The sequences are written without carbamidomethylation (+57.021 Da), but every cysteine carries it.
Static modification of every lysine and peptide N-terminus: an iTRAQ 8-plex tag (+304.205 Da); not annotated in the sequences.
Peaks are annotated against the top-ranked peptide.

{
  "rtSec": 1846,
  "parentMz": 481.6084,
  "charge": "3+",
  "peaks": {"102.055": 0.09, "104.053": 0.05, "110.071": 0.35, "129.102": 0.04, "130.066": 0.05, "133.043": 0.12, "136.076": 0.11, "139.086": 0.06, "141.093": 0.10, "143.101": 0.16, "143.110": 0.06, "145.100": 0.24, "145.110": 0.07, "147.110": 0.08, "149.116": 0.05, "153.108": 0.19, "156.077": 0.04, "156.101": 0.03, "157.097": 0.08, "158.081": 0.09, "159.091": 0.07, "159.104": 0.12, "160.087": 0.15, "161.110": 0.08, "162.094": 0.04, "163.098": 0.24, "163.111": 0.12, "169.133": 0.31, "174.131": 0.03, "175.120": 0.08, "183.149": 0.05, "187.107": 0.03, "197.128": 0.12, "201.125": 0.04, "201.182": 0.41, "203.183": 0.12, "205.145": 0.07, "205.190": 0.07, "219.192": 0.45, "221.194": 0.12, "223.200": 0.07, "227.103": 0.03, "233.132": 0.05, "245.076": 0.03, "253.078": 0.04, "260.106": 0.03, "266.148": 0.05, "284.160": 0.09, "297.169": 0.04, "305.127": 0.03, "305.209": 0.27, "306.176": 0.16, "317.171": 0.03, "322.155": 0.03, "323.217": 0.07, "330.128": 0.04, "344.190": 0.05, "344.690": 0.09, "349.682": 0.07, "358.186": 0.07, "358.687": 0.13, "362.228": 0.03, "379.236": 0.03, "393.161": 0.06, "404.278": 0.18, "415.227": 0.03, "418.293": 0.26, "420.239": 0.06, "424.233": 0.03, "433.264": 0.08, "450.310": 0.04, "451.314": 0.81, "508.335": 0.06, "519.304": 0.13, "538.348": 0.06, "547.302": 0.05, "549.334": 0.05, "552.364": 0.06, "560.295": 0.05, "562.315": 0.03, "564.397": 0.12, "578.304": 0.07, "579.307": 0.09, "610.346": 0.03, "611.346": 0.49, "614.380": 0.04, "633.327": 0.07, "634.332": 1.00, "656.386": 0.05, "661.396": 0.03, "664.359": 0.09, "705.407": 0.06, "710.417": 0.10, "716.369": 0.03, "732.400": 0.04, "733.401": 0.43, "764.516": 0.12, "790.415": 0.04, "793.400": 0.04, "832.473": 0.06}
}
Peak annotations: imm. C(cam) = 133.043, tag ion = 305.209, y2²⁺ = 306.176, int DDV = 330.128, b1 = 404.278, y1 = 451.314, b2 = 519.304, y2 = 611.346, b3 = 634.332, a4 = 705.407, y3 = 710.417, b4 = 733.401, b5 = 832.473
Best hit: VDDVVCK [95%]
Mods: only the fixed ones
Formula: C48[13C]14H107N15[15N]2O19S
Precursor error: -1.8 ppm
Bond coverage: 6 of 6
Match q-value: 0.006
Protein's organism: Penaeus vannamei

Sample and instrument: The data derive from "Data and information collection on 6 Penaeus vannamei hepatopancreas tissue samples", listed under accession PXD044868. Sample: Penaeus vannamei. Recorded for this sample: material: hepatopancreas; treatment: white spot syndrome virus infection; time: 12 h post infection. The digesting enzyme was trypsin. Measurements were performed with Q Exactive HF as the instrument.